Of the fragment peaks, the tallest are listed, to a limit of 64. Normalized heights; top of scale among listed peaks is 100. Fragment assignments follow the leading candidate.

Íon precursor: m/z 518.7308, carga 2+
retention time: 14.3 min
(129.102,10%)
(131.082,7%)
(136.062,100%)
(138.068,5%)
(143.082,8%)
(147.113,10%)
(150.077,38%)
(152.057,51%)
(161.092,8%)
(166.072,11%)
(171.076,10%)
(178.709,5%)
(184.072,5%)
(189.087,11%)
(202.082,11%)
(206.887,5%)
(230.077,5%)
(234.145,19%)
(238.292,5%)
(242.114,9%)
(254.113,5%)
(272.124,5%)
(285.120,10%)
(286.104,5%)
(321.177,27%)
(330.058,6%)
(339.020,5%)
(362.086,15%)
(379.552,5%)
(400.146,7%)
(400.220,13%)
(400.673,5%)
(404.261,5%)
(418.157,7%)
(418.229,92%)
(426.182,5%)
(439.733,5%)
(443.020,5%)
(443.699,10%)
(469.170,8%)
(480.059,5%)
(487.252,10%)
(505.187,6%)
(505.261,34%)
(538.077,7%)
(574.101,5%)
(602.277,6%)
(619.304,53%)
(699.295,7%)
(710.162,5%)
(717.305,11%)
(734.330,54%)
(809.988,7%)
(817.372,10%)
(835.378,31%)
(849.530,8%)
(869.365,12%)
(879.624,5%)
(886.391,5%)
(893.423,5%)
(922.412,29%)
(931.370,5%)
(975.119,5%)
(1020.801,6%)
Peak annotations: y1 +K 147.113, y2 +S 234.145, y3 +S 321.177, y4 +P 418.229, y5 +S 505.261, y6 +N 619.304, y7 +D 734.330, y8 +T 835.378, y9 +S 922.412, b2 +[Carbamyl]-AS 202.082, b4 +TD 418.157, y1-H2O 129.102, y4-H2O 400.220, y5-H2O 487.252, y6-NH3 602.277, y7-NH3 717.305, y8-H2O 817.372, b2-H2O 184.072, b3-H2O 285.120, b4-H2O 400.146, int. ST-CO 161.092, int. ST-H2O 171.076, int. ST 189.087, int. DN 230.077, int. SPS-H2O 254.113, int. SPS 272.124
Proposed sequence: [Carbamyl]-ASTDNSPSSK
Est. probability: 0.99
Mods: carbamylation on the N-terminus
Chemical formula: C39H65N13O20
Theoretical neutral mass: 1035.4469 Da
Precursor mass error: +0.2 ppm
Share of listed intensity explained: 54%
Bond coverage: 9 of 9
Protein match: Neuromodulin (GAP43, P17677)
Location: 146-155
Measured neutral mass: 1035.447 Da
Order taken from the database: none

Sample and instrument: The origin of the sample is Homo sapiens. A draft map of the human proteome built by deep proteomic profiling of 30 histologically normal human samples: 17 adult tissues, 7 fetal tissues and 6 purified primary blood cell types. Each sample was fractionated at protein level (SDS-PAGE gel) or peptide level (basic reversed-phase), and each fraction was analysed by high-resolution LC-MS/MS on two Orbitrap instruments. Recorded for this sample: clinical group: histologically normal; time: fetal; material: brain; extract: basic reversed-phase peptide fractionation; method: basic reversed-phase fractionation, LTQ Orbitrap Elite; fraction: 20. Cleavage enzyme: trypsin. Fragmentation method: HCD.